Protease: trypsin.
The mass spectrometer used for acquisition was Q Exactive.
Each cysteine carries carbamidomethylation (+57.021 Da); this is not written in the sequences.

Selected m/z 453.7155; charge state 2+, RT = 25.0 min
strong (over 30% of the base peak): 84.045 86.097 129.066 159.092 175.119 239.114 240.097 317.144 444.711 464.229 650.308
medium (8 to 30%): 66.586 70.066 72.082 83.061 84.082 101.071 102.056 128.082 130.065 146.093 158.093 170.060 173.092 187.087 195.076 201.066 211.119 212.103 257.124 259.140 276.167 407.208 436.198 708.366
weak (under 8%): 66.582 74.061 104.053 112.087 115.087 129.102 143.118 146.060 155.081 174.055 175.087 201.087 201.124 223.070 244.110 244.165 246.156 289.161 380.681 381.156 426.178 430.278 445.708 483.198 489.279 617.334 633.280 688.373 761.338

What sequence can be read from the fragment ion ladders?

Given a precursor m/z of 453.7155 and a charge of 2+, the neutral mass equals 905.416 Da.

y ions, from the C-terminus, starting at water plus a proton (19.018):
y1 175.119: +156.101 = R
y2 276.167: +101.048 = T
y3 407.208: +131.041 = M
y4 464.229: +57.021 = G
y5 650.308: +186.079 = W
Step from the final y ion to the whole peptide (MH+): 256.12 = a mass that would fit Q + Q

Partial sequence: (256.12 Da)WGMTR.

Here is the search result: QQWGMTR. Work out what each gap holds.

QQ accounts for the 256.12 gap (calc. 256.117).
Total: 905.418 Da calculated, 905.416 Da from the precursor.

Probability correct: 99%
Fragment assignments: 175.119 is y1 +R, 276.167 is y2 +T, 407.208 is y3 +M, 464.229 is y4 +G, 650.308 is y5 +W, 257.124 is b2 +QQ, 158.093 is y1-NH3, 259.140 is y2-NH3, 633.280 is y5-NH3, 317.144 is y5-NH3++, 761.338 is y6-NH3, 380.681 is y6-H2O++, 239.114 is b2-H2O, 240.097 is b2-NH3, 426.178 is b3-NH3, 483.198 is b4-NH3, 101.071 is a1, 444.711 is p-H2O++, 244.110 is int(WG), 74.061 is imm(T), 84.045 is imm(Q-NH3), 104.053 is imm(M), 112.087 is imm(R-NH3), 159.092 is imm(W)